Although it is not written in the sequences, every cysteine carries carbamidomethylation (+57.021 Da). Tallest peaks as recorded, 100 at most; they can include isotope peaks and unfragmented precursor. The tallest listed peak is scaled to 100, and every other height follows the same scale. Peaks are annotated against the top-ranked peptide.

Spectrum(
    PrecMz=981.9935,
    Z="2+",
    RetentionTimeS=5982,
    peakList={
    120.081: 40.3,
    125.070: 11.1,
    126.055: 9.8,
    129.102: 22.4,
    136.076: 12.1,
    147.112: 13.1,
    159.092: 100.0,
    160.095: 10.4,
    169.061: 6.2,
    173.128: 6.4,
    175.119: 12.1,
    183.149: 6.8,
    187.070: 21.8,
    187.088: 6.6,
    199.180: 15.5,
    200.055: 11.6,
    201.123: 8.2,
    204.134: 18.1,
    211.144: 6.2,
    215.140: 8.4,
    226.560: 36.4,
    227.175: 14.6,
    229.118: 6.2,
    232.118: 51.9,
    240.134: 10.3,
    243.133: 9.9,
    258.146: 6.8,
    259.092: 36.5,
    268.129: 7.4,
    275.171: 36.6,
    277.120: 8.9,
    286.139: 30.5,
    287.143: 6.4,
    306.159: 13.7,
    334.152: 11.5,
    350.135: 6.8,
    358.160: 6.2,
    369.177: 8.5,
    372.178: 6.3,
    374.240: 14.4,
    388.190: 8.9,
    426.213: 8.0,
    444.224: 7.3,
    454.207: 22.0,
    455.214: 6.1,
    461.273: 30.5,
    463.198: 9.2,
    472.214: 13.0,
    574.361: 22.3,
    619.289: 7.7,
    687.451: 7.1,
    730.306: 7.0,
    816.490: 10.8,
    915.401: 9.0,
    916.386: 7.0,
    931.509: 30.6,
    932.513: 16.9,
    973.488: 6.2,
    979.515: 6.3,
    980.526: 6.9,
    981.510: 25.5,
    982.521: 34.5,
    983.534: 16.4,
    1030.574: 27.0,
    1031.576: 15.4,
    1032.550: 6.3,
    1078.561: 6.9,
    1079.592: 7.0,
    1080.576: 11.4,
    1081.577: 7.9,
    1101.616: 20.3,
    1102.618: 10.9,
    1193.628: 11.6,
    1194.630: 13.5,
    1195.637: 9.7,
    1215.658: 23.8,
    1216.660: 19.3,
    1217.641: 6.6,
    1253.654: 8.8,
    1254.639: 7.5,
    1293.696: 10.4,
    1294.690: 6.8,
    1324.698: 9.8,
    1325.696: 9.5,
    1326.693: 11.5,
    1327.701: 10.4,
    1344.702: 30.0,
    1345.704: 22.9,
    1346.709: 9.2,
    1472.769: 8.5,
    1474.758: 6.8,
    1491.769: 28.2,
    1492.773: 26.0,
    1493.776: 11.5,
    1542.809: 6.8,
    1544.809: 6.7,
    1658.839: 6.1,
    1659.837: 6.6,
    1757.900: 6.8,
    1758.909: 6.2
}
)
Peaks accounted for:
m/z 147.112: y1 +K
m/z 204.134: y2 +G
m/z 275.171: y3 +A
m/z 374.240: y4 +V
m/z 461.273: y5 +S
m/z 574.361: y6 +L
m/z 687.451: y7 +I
m/z 816.490: y8 +E
m/z 931.509: y9 +D
m/z 1030.574: y10 +V
m/z 1101.616: y11 +A
m/z 1215.658: y12 +N
m/z 1344.702: y13 +E
m/z 1491.769: y14 +F
m/z 187.070: b2 +EG
m/z 286.139: b3 +V
m/z 472.214: b4 +W
m/z 619.289: b5 +F
m/z 129.102: y1-H2O
m/z 1326.693: y13-H2O
m/z 1474.758: y14-NH3
m/z 169.061: b2-H2O
m/z 268.129: b3-H2O
m/z 454.207: b4-H2O
m/z 915.401: b8-H2O
m/z 916.386: b8-NH3
m/z 258.146: a3
m/z 444.224: a4
m/z 973.488: precursor-NH3++
m/z 173.128: internal LS-CO
m/z 199.180: internal IL-CO
m/z 201.123: internal LS
m/z 215.140: internal EI-CO
m/z 227.175: internal IL
m/z 243.133: internal EI
m/z 277.120: internal FE
m/z 358.160: internal DEI
m/z 463.198: internal WFE
m/z 120.081: imm F
m/z 159.092: imm W
m/z 160.095: imm W M+1
m/z 287.143: b3 M+1
m/z 455.214: b4-H2O M+1
m/z 932.513: y9 M+1
m/z 1031.576: y10 M+1
m/z 1102.618: y11 M+1
m/z 1216.660: y12 M+1
m/z 1327.701: y13-H2O M+1
m/z 1345.704: y13 M+1
m/z 1346.709: y13 M+2
m/z 1492.773: y14 M+1
m/z 1493.776: y14 M+2
Peptide call: EGVWFENAVDEILSVAGK
Match confidence: 99%
Other contenders: nothing close
Intensity explained: 61%
Cleavages seen: 16 of 17
Protein: Amino acid racemase (Ferpe_0789, H9UBL2)

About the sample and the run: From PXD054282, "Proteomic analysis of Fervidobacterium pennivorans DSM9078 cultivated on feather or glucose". Species: Fervidobacterium pennivorans DSM 9078. Recorded for this sample: strain: DSM 9078; genome: CP003260. The proteins had been digested by trypsin. Note that the instrument was Orbitrap Exploris 480.